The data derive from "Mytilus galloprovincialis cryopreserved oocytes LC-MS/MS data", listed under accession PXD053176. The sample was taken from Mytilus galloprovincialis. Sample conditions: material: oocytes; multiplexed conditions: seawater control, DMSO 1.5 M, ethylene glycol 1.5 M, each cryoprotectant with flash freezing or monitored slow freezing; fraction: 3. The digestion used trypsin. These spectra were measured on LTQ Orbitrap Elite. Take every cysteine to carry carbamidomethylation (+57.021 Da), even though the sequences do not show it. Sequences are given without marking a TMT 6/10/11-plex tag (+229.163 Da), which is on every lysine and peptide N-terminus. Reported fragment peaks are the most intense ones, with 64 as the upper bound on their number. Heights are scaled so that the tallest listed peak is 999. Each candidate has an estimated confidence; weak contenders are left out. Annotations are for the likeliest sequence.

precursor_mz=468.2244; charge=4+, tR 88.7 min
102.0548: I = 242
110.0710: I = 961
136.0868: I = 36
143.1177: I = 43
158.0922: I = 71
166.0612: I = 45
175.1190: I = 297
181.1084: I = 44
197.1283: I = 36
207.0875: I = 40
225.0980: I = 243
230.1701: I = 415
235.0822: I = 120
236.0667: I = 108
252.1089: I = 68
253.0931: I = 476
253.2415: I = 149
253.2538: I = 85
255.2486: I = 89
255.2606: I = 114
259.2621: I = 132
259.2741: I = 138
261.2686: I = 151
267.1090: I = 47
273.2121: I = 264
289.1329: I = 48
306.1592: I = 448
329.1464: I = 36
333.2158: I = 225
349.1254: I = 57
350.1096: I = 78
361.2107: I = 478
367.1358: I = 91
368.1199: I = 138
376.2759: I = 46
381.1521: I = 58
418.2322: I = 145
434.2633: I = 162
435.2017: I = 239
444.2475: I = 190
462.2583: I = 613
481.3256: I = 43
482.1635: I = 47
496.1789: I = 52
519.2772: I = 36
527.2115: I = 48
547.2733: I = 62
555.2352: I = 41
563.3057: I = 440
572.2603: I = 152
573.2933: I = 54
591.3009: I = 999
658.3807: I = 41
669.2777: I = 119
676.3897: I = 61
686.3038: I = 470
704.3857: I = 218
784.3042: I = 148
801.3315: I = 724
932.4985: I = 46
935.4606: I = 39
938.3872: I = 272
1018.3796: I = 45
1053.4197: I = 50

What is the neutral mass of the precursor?
1868.868 Da, obtained as 4 × (m/z − 1.00728).

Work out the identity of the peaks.
y1 +R (175.12), y2 +M (306.16), y3 +E (435.20), y4 +H (572.26), y5 +N (686.30), y6 +D (801.33), y7 +H (938.39), y8 +D (1053.42), y8++ (527.21), b1 +M (361.21), b2 +T (462.26), b3 +E (591.30), b4 +L (704.39), b6 +LD (932.50), y1-NH3 (158.09), y2-NH3 (289.13), y4-NH3 (555.24), y5-NH3 (669.28), y6-NH3 (784.30), b2-H2O (444.25), b3-H2O (573.29), a1 (333.22), a2 (434.26), a3 (563.31), a4 (676.39), internal-DH-CO (225.10), internal-NH (252.11), internal-DH (253.09), internal-HE (267.11), internal-HDN (367.14), internal-DHD (368.12), internal-NHE (381.15), internal-DHDN (482.16), internal-DNHE (496.18), imm E (102.05), imm H (110.07), intact tag (230.17)

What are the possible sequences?
MTELLDHDNHEMR
Chance of being right: 99%

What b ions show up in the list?
b1, b2, b3, b4 and b6.

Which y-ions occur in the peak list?
y1, y2, y3, y4, y5, y6, y7 and y8.